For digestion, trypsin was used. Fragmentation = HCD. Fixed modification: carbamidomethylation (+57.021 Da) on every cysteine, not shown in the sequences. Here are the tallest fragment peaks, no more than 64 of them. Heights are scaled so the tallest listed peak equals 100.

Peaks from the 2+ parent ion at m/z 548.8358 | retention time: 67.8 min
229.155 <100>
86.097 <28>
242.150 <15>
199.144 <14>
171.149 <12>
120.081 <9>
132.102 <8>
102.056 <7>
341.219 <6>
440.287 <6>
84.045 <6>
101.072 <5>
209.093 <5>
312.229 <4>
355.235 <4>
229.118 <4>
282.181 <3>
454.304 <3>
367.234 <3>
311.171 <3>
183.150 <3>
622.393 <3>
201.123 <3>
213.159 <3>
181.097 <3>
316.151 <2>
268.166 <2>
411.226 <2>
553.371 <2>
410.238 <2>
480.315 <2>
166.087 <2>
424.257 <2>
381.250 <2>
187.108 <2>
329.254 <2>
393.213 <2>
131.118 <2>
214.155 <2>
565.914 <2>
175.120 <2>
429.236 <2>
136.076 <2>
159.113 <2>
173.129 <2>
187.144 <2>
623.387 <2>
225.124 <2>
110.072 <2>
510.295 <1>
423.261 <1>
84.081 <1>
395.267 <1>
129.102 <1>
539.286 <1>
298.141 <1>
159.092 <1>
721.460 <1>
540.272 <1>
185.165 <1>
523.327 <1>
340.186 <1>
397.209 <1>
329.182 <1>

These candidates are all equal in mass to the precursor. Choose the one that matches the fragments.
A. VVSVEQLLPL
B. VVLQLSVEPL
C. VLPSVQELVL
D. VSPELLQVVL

Answer B: VVLQLSVEPL.

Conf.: 99%
Fragment ions:
- imm(E-H2O), 84.045
- imm(L/I), 86.097
- imm(Q), 101.072
- imm(E), 102.056
- y1, 132.102
- internal SV-CO, 159.113
- a2, 171.149
- internal LS-CO, 173.129
- internal VL-CO, 185.165
- internal SV, 187.108
- b2, 199.144
- internal LS, 201.123
- internal VL, 213.159
- internal LQ-CO, 214.155
- internal VE, 229.118
- y2, 229.155
- internal LQ, 242.150
- internal SVE-H2O, 298.141
- internal QLS-H2O, 311.171
- b3, 312.229
- internal SVE, 316.151
- internal QLS, 329.182
- y3-H2O, 340.186
- internal VLQ, 341.219
- internal LQL, 355.235
- b4-NH3, 423.261
- internal LSVE, 429.236
- b4, 440.287
- internal VLQL, 454.304
- b5, 553.371
- b6-H2O, 622.393
- b7-H2O, 721.460